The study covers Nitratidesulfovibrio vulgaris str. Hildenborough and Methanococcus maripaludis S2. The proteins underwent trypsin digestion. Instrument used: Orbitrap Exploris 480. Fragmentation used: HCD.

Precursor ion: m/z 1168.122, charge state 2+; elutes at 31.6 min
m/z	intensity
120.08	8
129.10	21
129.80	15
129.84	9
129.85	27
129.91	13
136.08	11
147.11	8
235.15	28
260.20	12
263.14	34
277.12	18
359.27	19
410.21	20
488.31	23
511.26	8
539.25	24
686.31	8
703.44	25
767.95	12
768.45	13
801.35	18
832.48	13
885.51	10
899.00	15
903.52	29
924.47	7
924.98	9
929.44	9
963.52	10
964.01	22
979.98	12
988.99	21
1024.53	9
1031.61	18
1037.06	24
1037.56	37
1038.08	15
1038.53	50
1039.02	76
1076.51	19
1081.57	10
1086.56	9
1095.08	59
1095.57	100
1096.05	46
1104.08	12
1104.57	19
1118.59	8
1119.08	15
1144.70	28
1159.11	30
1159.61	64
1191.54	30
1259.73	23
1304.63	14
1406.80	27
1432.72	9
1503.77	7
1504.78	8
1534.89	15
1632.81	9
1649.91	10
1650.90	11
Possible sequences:
  VYFEFDKFDLKAESKEVLK (almost certain)
Molecular formula: C111H167N23O32
Protein: Peptidoglycan-associated lipoprotein (pal, Q726K3)
Residues: 63-81
Species: Nitratidesulfovibrio vulgaris
Measured neutral mass: 2334.229 Da
Residues whose order the peaks leave open: S14-K15
Fragment ions:
120.08: Imm-F
129.10: y1-H2O
136.08: Imm-Y
147.11: y1
235.15: a2
260.20: y2
263.14: b2
277.12: int FE
359.27: y3
410.21: b3
488.31: y4
511.26: a4
539.25: b4
686.31: b5
703.44: y6
767.95: y13 2+
768.45: y13 2+ M+1
801.35: b6
832.48: y7
885.51: y8-H2O
899.00: y15 2+
903.52: y8
924.47: b15 2+
924.98: b15 2+ M+1
929.44: b7
963.52: y16 2+
979.98: b16-H2O 2+
988.99: b16 2+
1031.61: y9
1037.06: y17 2+
1037.56: y17 2+ M+1
1038.53: b17 2+
1039.02: b17 2+ M+1
1076.51: b8
1086.56: b18-NH3 2+
1095.08: b18 2+
1118.59: y18 2+
1144.70: y10
1159.11: p-H2O 2+
1159.61: p-NH3 2+
1191.54: b9
1259.73: y11
1304.63: b10
1406.80: y12
1432.72: b11
1503.77: b12
1504.78: b12 M+1
1534.89: y13
1632.81: b13
1649.91: y14